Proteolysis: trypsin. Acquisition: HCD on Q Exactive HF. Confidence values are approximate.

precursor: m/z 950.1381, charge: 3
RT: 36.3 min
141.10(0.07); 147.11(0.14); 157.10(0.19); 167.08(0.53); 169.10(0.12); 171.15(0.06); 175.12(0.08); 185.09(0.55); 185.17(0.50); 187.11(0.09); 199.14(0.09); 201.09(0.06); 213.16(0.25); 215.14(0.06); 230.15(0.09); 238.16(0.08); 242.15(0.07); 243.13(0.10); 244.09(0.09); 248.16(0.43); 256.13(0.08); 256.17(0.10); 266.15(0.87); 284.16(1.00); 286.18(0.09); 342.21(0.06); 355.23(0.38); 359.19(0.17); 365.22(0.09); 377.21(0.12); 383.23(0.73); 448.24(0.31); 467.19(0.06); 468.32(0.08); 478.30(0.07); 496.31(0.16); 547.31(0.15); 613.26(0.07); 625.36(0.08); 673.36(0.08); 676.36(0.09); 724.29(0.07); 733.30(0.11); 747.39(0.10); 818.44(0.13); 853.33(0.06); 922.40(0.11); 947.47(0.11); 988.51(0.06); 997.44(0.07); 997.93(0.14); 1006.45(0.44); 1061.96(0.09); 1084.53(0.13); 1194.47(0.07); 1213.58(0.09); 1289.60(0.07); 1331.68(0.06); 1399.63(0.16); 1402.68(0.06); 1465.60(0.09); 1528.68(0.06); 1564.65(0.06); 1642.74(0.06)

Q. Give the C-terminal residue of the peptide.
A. K, lysine.

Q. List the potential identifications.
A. VIPSVVIEPASNNEGEEHEAAEVAETK (0.99)

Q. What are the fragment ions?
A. y1+ 147.11, y2+ 248.16, y3+ 377.21, y4+ 448.24, y5+ 547.31, y6+ 676.36, y7+ 747.39, y9+ 947.47, y10+ 1084.53, y11+ 1213.58, y13+ 1399.63, y14+ 1528.68, y15+ 1642.74, y17++ 922.40, y19++ 1006.45, b2+ 213.16, b5+ 496.31, y2-H2O+ 230.15, y3-H2O+ 359.19, y19-H2O++ 997.44, y19-NH3++ 997.93, y20-H2O++ 1061.96, b5-H2O+ 478.30, a2+ 185.17, a5+ 468.32, int(PAS) 256.13, int(PSV-H2O) 266.15, int(PSV) 284.16, int(SVV) 286.18, int(PSVV) 383.23, int(EHEA) 467.19, int(PASNNE) 613.26, int(PSVVIE) 625.36
Probably co-isolated: LQQELDDATVDLEQQR, 2+, precursor 950.97. Ions: y1+ 175.12, b2+ 242.15, y5+ 673.36, y8+ 988.51, y11+ 1289.60, y12+ 1402.68